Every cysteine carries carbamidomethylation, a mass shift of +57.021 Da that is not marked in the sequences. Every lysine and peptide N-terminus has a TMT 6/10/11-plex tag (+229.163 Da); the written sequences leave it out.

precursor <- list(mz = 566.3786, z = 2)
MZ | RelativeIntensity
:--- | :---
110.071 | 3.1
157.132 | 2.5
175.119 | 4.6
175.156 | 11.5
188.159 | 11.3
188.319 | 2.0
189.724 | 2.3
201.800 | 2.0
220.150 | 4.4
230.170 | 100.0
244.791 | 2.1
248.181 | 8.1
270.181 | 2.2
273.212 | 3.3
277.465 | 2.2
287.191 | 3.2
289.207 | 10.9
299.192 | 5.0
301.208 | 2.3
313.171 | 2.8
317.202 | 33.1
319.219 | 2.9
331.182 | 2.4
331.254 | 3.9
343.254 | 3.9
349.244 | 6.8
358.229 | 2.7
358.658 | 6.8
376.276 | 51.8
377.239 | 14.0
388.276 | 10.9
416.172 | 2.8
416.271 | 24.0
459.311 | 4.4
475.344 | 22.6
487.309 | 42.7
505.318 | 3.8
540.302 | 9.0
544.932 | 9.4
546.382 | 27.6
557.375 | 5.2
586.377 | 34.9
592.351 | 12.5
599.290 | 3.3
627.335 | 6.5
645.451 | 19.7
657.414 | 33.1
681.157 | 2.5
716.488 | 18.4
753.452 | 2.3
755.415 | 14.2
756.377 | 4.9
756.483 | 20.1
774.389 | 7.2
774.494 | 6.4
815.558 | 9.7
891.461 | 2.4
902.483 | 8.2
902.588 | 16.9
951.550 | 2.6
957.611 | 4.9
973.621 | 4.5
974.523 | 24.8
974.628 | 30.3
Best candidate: SVAVAVK
Match confidence: 0.99
Mods: only the fixed ones
Molecular formula: C46[13C]8H96N10[15N]2O13
Calculated mass: 1130.7429 Da
Intensity explained: 61%
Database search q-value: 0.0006
Protein: Calmin (Clmn, Q8C5W0)
Position in protein: 178-184
Measured neutral mass: 1130.743 Da
Labelled peaks: intact tag = 230.170; internal VAV = 270.181; a1+ = 289.207; b1+ = 317.202; y1+ = 376.276; a2+ = 388.276; b2+ = 416.271; a3+ = 459.311; y2+ = 475.344; b3+ = 487.309; y3+ = 546.382; p-H2O++ = 557.375; b4+ = 586.377; y4+ = 645.451; b5+ = 657.414; y5+ = 716.488; b6+ = 756.483; y6+ = 815.558

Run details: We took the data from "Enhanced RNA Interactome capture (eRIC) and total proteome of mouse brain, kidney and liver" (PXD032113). Source species: Mus musculus. Organ cryosections UV-crosslinked (254 nm) or not, lysed, poly(A) RNPs captured on LNA2.T beads and RNase-eluted; SP3 digestion, TMT10plex labelling, high-pH fractionation; nano-LC C18 on Orbitrap Fusion Lumos, positive DDA. Sample details: strain: C57BL/6J; genotype: wild type. The digestion used trypsin. Data were collected on Orbitrap Fusion Lumos.